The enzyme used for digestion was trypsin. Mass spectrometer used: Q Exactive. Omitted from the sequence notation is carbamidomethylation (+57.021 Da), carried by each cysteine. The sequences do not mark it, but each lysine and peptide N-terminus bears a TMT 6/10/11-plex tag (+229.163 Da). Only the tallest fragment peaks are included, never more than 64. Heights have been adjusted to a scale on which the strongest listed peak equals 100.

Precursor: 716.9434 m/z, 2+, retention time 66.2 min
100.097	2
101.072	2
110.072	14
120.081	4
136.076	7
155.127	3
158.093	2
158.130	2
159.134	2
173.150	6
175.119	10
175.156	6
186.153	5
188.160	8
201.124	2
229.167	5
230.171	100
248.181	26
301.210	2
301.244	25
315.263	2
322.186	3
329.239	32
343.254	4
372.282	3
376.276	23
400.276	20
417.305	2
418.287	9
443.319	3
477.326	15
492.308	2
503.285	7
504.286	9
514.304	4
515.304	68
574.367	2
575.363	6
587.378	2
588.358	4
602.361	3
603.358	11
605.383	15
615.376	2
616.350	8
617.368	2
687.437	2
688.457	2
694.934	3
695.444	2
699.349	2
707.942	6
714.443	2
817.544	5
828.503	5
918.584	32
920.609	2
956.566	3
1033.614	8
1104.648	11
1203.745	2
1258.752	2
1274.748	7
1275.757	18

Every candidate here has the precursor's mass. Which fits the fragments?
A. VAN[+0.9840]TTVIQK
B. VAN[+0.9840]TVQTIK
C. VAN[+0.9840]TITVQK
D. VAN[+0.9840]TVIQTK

D

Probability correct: 0.99
Fragment matches:
  230.171 whole tag
  515.304 b3
  918.584 y6
  329.239 b1
  301.244 a1
  376.276 y1
  400.276 b2
  477.326 y2
  605.383 y3
  1104.648 y8
  1033.614 y7
  616.350 b4
  707.942 precursor-H2O 2+
  828.503 b6
  588.358 y3-NH3
  956.566 b7
  372.282 a2
  201.124 internal TV
  101.072 imm Q
  587.378 y3-H2O